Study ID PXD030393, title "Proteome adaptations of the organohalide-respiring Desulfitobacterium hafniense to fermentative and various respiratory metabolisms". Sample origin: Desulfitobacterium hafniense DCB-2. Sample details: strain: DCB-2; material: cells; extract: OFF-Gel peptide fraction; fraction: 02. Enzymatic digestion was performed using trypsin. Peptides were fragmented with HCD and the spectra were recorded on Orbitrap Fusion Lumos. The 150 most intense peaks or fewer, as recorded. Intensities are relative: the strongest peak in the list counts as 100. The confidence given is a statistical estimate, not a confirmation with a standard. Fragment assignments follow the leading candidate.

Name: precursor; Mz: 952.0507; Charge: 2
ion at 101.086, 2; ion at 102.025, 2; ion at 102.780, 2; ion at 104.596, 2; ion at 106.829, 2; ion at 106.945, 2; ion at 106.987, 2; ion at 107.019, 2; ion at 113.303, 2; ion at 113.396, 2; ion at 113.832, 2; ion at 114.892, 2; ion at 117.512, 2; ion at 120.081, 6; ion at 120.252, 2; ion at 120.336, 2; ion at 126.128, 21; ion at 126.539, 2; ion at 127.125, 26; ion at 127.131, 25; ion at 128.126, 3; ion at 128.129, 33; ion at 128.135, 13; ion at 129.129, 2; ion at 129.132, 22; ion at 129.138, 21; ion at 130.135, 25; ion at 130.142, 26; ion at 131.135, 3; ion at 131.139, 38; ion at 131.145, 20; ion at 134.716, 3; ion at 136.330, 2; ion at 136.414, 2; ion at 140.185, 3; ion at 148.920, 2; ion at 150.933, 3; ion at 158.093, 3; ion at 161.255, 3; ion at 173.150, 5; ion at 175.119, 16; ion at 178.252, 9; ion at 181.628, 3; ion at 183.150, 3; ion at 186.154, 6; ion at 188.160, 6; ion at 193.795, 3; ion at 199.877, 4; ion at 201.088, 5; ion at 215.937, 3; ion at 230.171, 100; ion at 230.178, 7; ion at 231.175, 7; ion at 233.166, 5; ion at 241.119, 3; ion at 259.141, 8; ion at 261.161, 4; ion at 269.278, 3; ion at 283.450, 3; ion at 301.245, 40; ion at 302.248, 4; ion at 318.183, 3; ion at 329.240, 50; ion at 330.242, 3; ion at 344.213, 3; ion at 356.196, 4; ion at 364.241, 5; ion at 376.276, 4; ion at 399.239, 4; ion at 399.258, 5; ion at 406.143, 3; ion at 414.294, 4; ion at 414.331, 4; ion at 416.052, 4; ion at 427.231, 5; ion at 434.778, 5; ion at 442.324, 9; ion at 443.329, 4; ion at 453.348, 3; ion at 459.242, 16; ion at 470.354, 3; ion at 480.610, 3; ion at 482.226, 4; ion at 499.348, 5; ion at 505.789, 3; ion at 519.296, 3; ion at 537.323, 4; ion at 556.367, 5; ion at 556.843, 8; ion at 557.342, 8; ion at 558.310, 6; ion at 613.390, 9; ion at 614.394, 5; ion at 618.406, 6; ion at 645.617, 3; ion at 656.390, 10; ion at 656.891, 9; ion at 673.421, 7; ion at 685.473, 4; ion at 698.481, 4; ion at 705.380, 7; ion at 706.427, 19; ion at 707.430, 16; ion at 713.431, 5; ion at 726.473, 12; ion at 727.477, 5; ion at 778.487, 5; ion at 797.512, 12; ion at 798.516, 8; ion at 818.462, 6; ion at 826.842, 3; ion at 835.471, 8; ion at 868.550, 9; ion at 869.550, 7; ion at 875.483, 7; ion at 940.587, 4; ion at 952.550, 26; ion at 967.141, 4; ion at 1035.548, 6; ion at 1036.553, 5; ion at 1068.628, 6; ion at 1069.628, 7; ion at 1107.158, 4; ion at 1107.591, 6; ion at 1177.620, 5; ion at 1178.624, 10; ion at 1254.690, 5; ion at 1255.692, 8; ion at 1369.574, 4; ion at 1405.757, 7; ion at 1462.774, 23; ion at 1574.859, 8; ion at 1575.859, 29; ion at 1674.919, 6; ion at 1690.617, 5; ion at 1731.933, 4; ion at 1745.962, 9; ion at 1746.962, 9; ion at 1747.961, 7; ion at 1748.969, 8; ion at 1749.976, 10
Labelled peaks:
175.12 → y1
706.43 → y6
835.47 → y7
1035.55 → y9
1177.62 → y11
1574.86 → y16
329.24 → b1
442.32 → b2
499.35 → b3
556.37 → b4
613.39 → b5
726.47 → b6
797.51 → b7
868.55 → b8
1068.63 → b10
1254.69 → b12
158.09 → y1-NH3
259.14 → y2-NH3
519.30 → y4-NH3
301.25 → a1
414.33 → a2
698.48 → a6
318.18 → int. GIF
120.08 → immonium F
230.17 → intact tag
126.13 → reporter
127.13 → reporter
127.13 → reporter
128.13 → reporter
128.13 → reporter
128.14 → reporter
129.13 → reporter
129.13 → reporter
129.14 → reporter
130.14 → reporter
130.14 → reporter
131.14 → reporter
131.14 → reporter
131.15 → reporter
231.18 → intact tag M+1
302.25 → a1 M+1
330.24 → b1 M+1
443.33 → b2 M+1
614.39 → b5 M+1
707.43 → y6 M+1
727.48 → b6 M+1
798.52 → b7 M+1
869.55 → b8 M+1
1036.55 → y9 M+1
1069.63 → b10 M+1
Proposed peptide: [+229.1629]-VIGGGLAAAEEGIFLTR
Confidence in the match: almost certain
Theoretical neutral mass: 1902.0778 Da; Error: +4.8 ppm; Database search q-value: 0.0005; From protein: Alkyl hydroperoxide reductase F subunit (Dhaf_0477, B8FTZ5); Residues: 148-164; Taxon: Desulfitobacterium hafniense; Observed mass: 1902.087 Da; Specificity: one end was not made by the enzyme; Stretches of unproven order: A9-E10, I13-T16